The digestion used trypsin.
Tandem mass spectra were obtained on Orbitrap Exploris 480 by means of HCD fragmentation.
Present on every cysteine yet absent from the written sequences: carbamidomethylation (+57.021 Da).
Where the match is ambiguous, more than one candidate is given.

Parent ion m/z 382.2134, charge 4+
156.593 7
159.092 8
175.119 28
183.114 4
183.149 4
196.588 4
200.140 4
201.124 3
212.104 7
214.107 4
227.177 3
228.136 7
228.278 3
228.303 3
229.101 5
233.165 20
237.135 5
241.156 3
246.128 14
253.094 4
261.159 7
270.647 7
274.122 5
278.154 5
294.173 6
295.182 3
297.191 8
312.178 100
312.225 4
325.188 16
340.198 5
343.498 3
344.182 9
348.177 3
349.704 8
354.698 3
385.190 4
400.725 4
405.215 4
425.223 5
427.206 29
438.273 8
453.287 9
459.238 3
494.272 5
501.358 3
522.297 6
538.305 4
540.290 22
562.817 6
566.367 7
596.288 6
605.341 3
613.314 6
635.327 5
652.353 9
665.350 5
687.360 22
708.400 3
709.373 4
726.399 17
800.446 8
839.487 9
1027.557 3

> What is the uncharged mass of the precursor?
Applying (m/z − 1.00728) × 4 yields 1524.824 Da.

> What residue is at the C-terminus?
Arginine, written R.

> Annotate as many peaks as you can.
175.119 y1, 312.178 y2, 156.593 y2(2+), 427.206 y3, 214.107 y3(2+), 540.290 y4, 270.647 y4(2+), 687.360 y5, 344.182 y5(2+), 800.446 y6, 400.725 y6(2+), 562.817 y10(2+), 274.122 b2, 613.314 b6, 726.399 b7, 839.487 b8, 385.190 b3-NH3, 596.288 b6-NH3, 709.373 b7-NH3, 354.698 b7-H2O(2+), 246.128 a2, 212.104 int PGG, 227.177 int LL, 228.136 int GGL, 233.165 int LF-CO, 253.094 int DH, 261.159 int LF, 325.188 int PGGL, 340.198 int KPGG, 438.273 int PGGLL

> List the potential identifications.
CLKPGGLLFIDHR [very high, 99%]